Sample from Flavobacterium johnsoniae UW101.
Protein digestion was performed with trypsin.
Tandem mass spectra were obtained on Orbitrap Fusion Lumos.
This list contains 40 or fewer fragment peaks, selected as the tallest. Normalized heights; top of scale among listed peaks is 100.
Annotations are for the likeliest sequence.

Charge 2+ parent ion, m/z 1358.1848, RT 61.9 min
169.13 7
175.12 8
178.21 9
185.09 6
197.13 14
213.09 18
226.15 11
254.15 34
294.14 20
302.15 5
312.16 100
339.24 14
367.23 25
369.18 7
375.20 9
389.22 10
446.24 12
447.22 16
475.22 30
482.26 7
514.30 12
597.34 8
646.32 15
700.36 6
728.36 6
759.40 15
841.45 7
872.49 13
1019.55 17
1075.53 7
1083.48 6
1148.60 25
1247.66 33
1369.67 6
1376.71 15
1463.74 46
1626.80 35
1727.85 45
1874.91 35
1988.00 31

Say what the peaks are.
169.13 int PV-CO; 175.12 y1; 185.09 a2; 197.13 int PV; 213.09 b2; 254.15 int PGV; 294.14 b3-H2O; 312.16 b3; 367.23 int PGVL; 375.20 y3; 446.24 y4; 447.22 a4; 475.22 b4; 514.30 int PGVLF; 646.32 y6; 728.36 b7; 759.40 y7; 841.45 b8; 872.49 y8; 1019.55 y9; 1148.60 y10; 1247.66 y11; 1376.71 y12; 1463.74 y13; 1626.80 y14; 1727.85 y15; 1874.91 y16; 1988.00 y17

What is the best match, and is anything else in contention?
DPVYPGVLFTYSEVEFLLAEAAER
Confidence: 99%
Alternative assignments: none

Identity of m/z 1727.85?
At m/z 1727.85 the ion is y15, which denotes the last 15 residues (TYSEVEFLLAEAAER), charge 1+.

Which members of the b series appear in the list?
b2, b3, b4, b7 and b8.

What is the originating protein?
RagB/SusD domain protein (Fjoh_0404, A5FMX2), residues 334 to 357.

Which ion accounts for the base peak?
Identity of m/z 312.16: b3 - the first 3 residues (DPV), charge 1+.